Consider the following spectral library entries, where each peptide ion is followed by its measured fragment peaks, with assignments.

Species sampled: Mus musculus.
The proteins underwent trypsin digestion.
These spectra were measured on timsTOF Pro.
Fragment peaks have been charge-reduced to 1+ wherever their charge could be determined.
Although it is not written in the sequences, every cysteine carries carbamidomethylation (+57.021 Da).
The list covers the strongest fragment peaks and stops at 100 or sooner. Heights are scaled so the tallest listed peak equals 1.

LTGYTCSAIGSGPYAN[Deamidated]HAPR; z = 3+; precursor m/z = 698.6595
232.0560 0.03,
255.1489 0.04 (y2-NH3),
288.2018 0.04,
304.1645 0.04,
318.1412 0.03,
319.0993 0.03,
320.1069 0.03,
321.1473 0.05,
322.1383 0.03 (internal-TGY),
332.1058 0.04,
361.1785 0.03,
371.1639 0.05,
385.1316 0.03,
388.1326 0.03,
389.1470 0.03,
407.2277 0.13,
420.1582 0.04,
439.1518 0.05,
447.1808 0.04,
454.7185 0.05,
462.2000 0.05,
464.7223 0.08,
474.2334 0.05,
480.2634 0.35 (y4),
494.1975 0.06,
503.2015 0.04,
513.2128 0.04,
519.9418 0.04,
520.5775 0.06,
525.2006 0.05,
561.1913 0.04,
564.2621 0.08 (y11^2+),
577.2179 0.04,
587.2805 0.05,
595.2991 0.07 (y5),
596.2924 0.15,
612.7195 0.06,
613.2396 0.05,
651.2699 0.05,
663.8727 0.05,
666.3276 0.16 (y6),
668.3005 0.05,
673.2595 0.05,
683.2923 0.07,
689.2874 0.08,
705.3757 0.05,
723.2797 0.06,
727.3047 0.04,
730.2400 0.06,
763.8666 0.03,
782.3420 0.03,
783.3121 0.03,
806.8830 0.04,
808.3183 0.03,
818.3436 0.05,
829.3984 0.04 (y7),
830.3909 0.08 (y16^2+),
831.3784 0.04,
851.6829 0.04,
854.3510 0.05,
856.3745 0.04,
891.9199 0.04,
896.9247 0.04,
898.8698 0.03,
906.4044 0.03,
926.4528 0.18 (y8),
932.4153 0.04,
960.4434 0.06 (b19^2+),
963.1832 0.03,
965.8039 0.05,
971.4162 0.03,
983.4604 0.11 (y9),
992.3216 0.02,
1003.9310 0.03,
1024.4517 0.03,
1031.4199 0.17,
1052.4968 0.03 (y10-H2O),
1056.4658 0.02,
1070.4944 0.03 (y10),
1085.4225 0.02,
1102.4146 0.02,
1111.5011 0.04 (b11),
1123.3990 0.32,
1127.5255 0.48 (y11),
1128.4524 0.02,
1150.5314 0.05 (b12-H2O),
1223.6141 0.03,
1226.4277 0.04,
1241.5980 0.02,
1250.4535 0.02,
1252.4395 0.12,
1258.6857 0.02,
1270.4530 0.43,
1270.4666 0.07,
1321.6967 0.03,
1336.5262 0.10,
1354.5345 0.15,
1378.6173 0.02,
1395.5967 0.36,
1398.5607 1.00
Assignment confidence: 99%

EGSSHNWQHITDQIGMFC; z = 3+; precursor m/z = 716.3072
326.1163 0.26 (y2),
341.1790 0.02,
359.6442 0.03,
361.1350 0.03 (b4),
368.0547 0.03,
381.1572 0.02,
421.1537 0.02,
432.1514 0.02,
434.1812 0.02,
447.1726 0.03,
450.2278 0.02,
482.2104 0.03,
485.2259 0.03,
489.1503 0.02,
499.1736 0.03,
502.2168 0.05,
519.2584 0.02,
533.1132 0.03,
542.7227 0.03,
546.6617 0.03,
580.2369 0.03,
586.2782 0.04,
589.2684 0.03,
592.1813 0.03,
595.2823 0.03,
602.2681 0.03 (y10-H2O^2+),
618.6305 0.03,
619.7534 0.05,
628.2564 0.03,
688.3321 0.03,
691.9922 0.04,
696.8016 0.20 (b12^2+),
697.2889 0.05,
706.5827 0.06,
710.2955 0.11 (precursor-H2O^3+),
710.9982 0.08,
718.2904 0.06,
751.8299 0.05 (b13-H2O^2+),
789.3762 0.05,
799.3552 0.05,
803.3735 0.05,
808.3578 0.04 (b14-H2O^2+),
809.4382 0.04,
818.3925 0.04,
831.6743 0.04,
831.9948 0.07,
847.8973 0.09,
873.9023 0.06,
884.5675 0.03,
889.9012 0.03,
895.7674 0.03,
896.8718 0.03,
924.3470 0.02,
937.3554 0.03,
944.8787 0.04,
945.8619 0.05,
964.4211 0.03,
967.4326 0.02,
971.9490 0.03,
976.4354 0.02 (b17-NH3^2+),
977.4291 0.03,
989.4951 0.04,
1005.9730 0.03,
1038.4697 0.04,
1063.4192 0.11,
1063.4392 0.02 (b9),
1064.4861 0.03,
1106.3181 0.02,
1144.5637 0.01,
1148.5315 0.06,
1160.5219 0.01,
1176.5142 0.02 (b10),
1211.5814 0.02,
1259.5742 0.06,
1269.5667 0.01,
1330.6304 0.05,
1374.6171 0.02,
1393.5950 0.02,
1409.6165 0.18,
1437.6986 0.02,
1493.6573 0.16,
1503.6167 0.07 (b13-NH3),
1520.6493 0.45 (b13),
1633.7303 0.26 (b14),
1673.7560 0.13,
1690.7550 1.00 (b15),
1794.8064 0.20,
1821.8051 0.77 (b16),
1968.8773 0.38 (b17),
2133.8691 0.10,
2149.8418 0.15,
2150.0190 0.08,
2546.7993 0.01
Assignment confidence: 98%